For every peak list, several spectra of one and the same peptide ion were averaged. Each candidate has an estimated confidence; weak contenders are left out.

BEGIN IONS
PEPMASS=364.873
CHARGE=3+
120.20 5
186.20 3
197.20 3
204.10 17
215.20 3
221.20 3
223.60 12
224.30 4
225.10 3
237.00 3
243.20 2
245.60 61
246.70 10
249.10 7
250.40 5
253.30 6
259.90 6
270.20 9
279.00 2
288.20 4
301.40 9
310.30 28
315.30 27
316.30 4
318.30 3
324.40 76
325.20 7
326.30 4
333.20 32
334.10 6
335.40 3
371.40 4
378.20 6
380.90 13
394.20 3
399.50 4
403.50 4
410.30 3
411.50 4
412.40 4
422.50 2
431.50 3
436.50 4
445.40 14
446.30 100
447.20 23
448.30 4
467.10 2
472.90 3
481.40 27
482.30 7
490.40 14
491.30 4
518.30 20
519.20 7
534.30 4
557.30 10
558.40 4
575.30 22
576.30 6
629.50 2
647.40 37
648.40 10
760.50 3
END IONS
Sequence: IRTFELEGK
Match confidence: high, 99%
Runners-up: none
Chemical formula: C49H81N13O15
Fragment annotation: 204.10 y2, 223.60 y4++, 270.20 b2, 288.20 y5++, 324.40 b5++, 333.20 y3, 380.90 b6++, 412.40 y7++, 445.40 b7++, 446.30 y4, 447.20 y4 isotope, 481.40 y8-H2O++, 490.40 y8++, 518.30 b4, 519.20 b4 isotope, 557.30 y5-H2O, 558.40 y5-H2O isotope, 575.30 y5, 576.30 y5 isotope, 647.40 b5, 648.40 b5 isotope, 760.50 b6

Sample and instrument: The sample comes from Schizosaccharomyces pombe. The experiment used CID for fragmentation. Fragment m/z values are accurate only to about 0.5.